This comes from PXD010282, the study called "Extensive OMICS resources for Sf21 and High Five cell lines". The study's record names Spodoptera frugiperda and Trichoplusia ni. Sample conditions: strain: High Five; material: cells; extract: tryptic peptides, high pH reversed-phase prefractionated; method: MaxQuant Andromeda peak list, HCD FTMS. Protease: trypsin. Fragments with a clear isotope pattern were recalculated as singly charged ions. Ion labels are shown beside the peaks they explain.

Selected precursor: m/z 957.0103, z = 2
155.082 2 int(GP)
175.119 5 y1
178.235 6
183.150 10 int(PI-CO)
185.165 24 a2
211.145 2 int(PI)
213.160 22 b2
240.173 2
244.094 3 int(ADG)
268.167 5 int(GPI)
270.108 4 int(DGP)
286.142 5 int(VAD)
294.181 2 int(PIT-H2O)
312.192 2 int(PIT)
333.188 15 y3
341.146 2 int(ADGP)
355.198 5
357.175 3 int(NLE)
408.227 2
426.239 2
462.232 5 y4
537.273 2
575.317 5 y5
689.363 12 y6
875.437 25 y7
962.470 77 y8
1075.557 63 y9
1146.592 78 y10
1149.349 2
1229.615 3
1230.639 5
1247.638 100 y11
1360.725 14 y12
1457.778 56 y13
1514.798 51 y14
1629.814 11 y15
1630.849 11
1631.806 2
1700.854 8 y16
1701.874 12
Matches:
  LVADGPITALSWNLEGTR, probability 99%
Formula: C85H137N23O27; Calculated mass: 1912.0054 Da; Share of listed intensity explained: 92%; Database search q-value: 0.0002; Observed mass: 1912.006 Da